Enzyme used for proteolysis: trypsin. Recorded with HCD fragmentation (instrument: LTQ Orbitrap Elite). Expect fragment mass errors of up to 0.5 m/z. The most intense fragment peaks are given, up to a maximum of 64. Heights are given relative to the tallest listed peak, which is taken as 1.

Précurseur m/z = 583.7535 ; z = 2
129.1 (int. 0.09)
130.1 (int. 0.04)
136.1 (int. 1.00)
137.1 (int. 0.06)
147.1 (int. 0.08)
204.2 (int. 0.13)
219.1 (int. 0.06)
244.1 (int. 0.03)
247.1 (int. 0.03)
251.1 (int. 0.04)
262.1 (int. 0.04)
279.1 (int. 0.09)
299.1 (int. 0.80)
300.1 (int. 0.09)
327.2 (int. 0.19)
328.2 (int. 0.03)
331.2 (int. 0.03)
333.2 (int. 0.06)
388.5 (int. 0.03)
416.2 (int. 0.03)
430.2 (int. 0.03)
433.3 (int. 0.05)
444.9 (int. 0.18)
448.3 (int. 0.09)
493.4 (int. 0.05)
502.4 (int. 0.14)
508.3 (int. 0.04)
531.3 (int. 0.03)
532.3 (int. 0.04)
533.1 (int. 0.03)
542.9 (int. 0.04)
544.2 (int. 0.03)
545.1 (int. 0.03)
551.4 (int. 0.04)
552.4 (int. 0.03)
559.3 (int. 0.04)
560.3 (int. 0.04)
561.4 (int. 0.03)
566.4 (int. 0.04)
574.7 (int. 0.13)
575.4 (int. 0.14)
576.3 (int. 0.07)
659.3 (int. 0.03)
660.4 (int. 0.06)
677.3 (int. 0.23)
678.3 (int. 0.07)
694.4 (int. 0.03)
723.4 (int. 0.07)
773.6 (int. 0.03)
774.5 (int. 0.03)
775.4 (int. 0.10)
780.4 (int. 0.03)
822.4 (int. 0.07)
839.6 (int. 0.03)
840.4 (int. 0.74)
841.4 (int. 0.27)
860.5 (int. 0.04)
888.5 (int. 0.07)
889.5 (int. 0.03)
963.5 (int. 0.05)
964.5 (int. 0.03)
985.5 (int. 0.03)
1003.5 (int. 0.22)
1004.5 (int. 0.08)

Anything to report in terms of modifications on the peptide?
No, nothing to report.

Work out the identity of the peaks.
299.1 (a2); 840.4 (y7); 841.4 (y7 isotope); 677.3 (y6); 1003.5 (y8); 327.2 (b2); 502.4 (y8++); 574.7 (prec-H2O++); 129.1 (y1-H2O); 448.3 (y4); 1004.5 (y8 isotope); 147.1 (y1); 678.3 (y6 isotope); 822.4 (y7-H2O); 333.2 (y3); 660.4 (y6-NH3); 559.3 (y5-NH3); 262.1 (y2); 244.1 (y2-H2O); 985.5 (y8-H2O); 430.2 (y4-H2O); 659.3 (y6-H2O)

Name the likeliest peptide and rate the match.
YYYTQDADK, probability 0.99